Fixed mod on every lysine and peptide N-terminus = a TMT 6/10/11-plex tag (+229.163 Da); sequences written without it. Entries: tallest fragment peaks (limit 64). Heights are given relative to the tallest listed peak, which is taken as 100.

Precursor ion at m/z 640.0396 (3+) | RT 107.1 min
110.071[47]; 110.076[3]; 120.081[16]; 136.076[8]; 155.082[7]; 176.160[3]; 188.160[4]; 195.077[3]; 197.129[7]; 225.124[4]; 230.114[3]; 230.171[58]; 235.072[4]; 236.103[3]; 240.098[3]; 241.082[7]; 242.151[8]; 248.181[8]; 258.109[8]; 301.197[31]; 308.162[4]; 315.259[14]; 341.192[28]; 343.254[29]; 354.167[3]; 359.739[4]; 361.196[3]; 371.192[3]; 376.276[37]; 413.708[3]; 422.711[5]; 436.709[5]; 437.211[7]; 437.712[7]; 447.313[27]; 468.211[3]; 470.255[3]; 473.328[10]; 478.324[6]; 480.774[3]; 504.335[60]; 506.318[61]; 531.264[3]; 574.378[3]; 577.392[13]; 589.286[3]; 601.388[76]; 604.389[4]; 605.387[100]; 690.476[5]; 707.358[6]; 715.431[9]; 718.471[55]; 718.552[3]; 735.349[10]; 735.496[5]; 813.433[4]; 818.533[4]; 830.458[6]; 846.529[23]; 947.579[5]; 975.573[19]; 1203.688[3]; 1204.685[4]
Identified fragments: y_1 +K (376.276), y_2 +A (447.313), y_3 +G (504.335), y_4 +P (601.388), y_4++ (301.197), y_5 +N (715.431), y_6 +D (830.458), b_1 +I (343.254), b_2 +Y (506.318), b_3 +V (605.387), b_4 +L (718.471), b_5 +Q (846.529), b_6 +E (975.573), b_8 +LD (1203.688), y_6-NH3 (813.433), a_1 (315.259), a_2 (478.324), a_3 (577.392), a_4 (690.476), a_5 (818.533), a_6 (947.579), internal-PG (155.082), internal-QE-CO (230.114), internal-QE-H2O (240.098), internal-LQ (242.151), internal-QE (258.109), internal-LQE (371.192), Imm-Y (136.076), whole tag (230.171), b_8 isotope (1204.685)
Ranking:
1. IYVLQELDNPGAK: secure, 99%
Modified residues: only the fixed ones | Formula: C82[13C]8H146N18[15N]2O25 | Theoretical neutral mass: 1917.0977 Da | Precursor error: -0.4 ppm | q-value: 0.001 | Cleavage: one end was not made by the enzyme

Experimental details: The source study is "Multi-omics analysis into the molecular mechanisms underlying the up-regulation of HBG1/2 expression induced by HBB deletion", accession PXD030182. The material is from Homo sapiens. The sample: strain: HUDEP2; material: cells; mixed conditions: wild type and HBB knockout. Protein digestion was performed with trypsin. Acquisition: HCD on LTQ Orbitrap.